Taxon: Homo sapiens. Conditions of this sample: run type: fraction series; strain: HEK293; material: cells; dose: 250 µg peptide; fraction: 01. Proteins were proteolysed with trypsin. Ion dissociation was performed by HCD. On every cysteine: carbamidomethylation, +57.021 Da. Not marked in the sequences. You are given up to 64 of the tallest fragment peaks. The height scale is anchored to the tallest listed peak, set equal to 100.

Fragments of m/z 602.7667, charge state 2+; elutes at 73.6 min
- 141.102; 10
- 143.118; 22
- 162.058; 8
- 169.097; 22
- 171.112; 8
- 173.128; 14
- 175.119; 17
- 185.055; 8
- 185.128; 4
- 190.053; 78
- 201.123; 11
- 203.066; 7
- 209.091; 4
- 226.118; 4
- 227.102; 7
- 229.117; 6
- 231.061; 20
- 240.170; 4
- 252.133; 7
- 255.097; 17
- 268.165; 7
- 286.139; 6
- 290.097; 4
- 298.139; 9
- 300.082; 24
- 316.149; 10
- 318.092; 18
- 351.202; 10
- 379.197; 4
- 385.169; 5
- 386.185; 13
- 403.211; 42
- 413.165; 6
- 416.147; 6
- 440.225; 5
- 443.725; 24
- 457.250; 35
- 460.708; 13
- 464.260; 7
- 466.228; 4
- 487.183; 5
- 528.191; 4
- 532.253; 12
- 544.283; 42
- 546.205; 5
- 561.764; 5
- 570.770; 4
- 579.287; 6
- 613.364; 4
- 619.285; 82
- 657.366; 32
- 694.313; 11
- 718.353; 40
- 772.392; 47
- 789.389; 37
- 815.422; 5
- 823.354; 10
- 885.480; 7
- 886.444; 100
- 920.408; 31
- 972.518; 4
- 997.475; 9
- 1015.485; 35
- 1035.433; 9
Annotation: y8 = 886.444; y5 = 619.285; b1 = 190.053; y3 = 403.211; y6 = 718.353; y7 = 789.389; y9 = 1015.485; y8++ = 443.725; internal AV-CO = 143.118; internal PA = 169.097; b2-CH4SO = 255.097; y1 = 175.119; y3-NH3 = 386.185; y4 = 532.253; internal PA-CO = 141.102; internal VSE = 316.149; internal EPA = 298.139; y9-H2O = 997.475; internal AV = 171.112; a1 = 162.058; internal PAV = 268.165; internal EP = 227.102; b3 = 416.147; b4 = 487.183; precursor-CH4SO++ = 570.770; internal EP-H2O = 209.091
Peptide candidates: {"[Acetyl]-M[Oxidation]EPAVSEPMR": "99%"}
Calculated mass: 1203.5264 Da; Precursor mass error: -6.3 ppm; Intensity explained: 58%; Cleavages seen: 8 of 9; Source protein: Sterol-4-alpha-carboxylate 3-dehydrogenase, decarboxylating (NSDHL, Q15738); Stretches of unproven order: P8-M9
Probably co-isolated: DDSLDLSPQGR, charge 2, m/z 601.78; its peaks: b2 = 231.061; b3 = 318.092; y4 = 457.250; y5 = 544.283; b5 = 546.205; y6 = 657.366; y7 = 772.392; y8 = 885.480